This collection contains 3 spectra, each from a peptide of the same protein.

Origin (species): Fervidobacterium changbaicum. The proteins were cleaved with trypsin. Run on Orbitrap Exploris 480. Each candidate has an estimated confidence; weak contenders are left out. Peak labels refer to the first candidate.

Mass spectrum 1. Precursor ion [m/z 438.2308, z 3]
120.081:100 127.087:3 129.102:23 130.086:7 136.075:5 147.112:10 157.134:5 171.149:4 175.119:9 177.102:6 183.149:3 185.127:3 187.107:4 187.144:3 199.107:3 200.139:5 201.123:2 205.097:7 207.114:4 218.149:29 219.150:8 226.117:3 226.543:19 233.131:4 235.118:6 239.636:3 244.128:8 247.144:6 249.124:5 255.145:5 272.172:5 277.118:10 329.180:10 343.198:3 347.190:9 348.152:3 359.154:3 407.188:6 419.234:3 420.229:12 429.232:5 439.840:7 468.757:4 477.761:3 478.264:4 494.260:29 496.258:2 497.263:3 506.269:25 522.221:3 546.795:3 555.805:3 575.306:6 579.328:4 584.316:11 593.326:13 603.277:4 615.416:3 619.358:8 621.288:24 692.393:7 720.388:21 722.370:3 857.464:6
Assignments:
147.112  y1 +K
218.149  y2 +A
347.190  y3 +E
494.260  y4 +F
593.326  y5 +V
692.393  y6 +V
244.128  b2 +KD
407.188  b3 +Y
621.288  b5 +VD
129.102  y1-H2O
130.086  y1-NH3
200.139  y2-H2O
201.123  y2-NH3
329.180  y3-H2O
226.117  b2-H2O
603.277  b5-H2O
219.150  internal VF-CO
247.144  internal VF
249.124  internal FE-CO
277.118  internal FE
348.152  internal FEA
120.081  Imm-F
136.075  Imm-Y
Match: KDYVDVVFEAK [confident]

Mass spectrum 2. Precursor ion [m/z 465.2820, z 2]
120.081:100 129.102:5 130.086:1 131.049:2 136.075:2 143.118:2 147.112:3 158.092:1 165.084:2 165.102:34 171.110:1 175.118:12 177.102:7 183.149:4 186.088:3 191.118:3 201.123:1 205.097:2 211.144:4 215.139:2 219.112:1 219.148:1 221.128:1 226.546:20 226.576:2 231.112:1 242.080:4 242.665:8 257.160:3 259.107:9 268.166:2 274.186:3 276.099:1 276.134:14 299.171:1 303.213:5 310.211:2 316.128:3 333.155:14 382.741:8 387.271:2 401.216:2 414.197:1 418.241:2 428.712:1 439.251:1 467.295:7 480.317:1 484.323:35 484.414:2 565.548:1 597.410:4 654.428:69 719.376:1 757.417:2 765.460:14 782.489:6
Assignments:
175.118  y1 +R
274.186  y2 +V
387.271  y3 +I
484.323  y4 +P
242.665  y4++
597.410  y5 +L
654.428  y6 +G
782.489  y7 +Q
276.134  b2 +FQ
333.155  b3 +G
158.092  y1-NH3
257.160  y2-NH3
467.295  y4-NH3
765.460  y7-NH3
259.107  b2-NH3
316.128  b3-NH3
183.149  internal LP-CO
186.088  internal QG
211.144  internal LP
268.166  internal GLP
299.171  internal QGL
310.211  internal PIV
120.081  Imm-F
Match: FQGLPIVR [confident]

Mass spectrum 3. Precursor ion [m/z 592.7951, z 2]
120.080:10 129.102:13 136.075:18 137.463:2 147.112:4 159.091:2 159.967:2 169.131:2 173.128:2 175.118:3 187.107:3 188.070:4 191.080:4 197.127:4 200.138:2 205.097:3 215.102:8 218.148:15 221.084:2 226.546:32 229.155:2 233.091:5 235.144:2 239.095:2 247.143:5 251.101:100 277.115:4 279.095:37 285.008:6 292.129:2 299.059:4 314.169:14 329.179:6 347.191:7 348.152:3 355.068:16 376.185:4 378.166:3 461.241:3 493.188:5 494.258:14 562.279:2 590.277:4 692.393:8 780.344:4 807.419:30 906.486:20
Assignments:
147.112  y1 +K
218.148  y2 +A
347.191  y3 +E
494.258  y4 +F
692.393  y6 +VV
807.419  y7 +D
906.486  y8 +V
279.095  b2 +DY
378.166  b3 +V
493.188  b4 +D
129.102  y1-H2O
200.138  y2-H2O
329.179  y3-H2O
251.101  a2
187.107  internal VD-CO
215.102  internal VD
247.143  internal VF
277.115  internal FE
314.169  internal VDV
348.152  internal FEA
376.185  internal VFE
120.080  Imm-F
136.075  Imm-Y
Match: DYVDVVFEAK [confident]

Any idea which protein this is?
PTS fructose transporter subunit IIBC (CBS1_05285, A0ABX5QRU9).

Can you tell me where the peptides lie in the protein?
FQGLPIVR (72-79), KDYVDVVFEAK (102-112), DYVDVVFEAK (103-112).

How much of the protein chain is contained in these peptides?
Sequence coverage: 19/452 residues, 4%.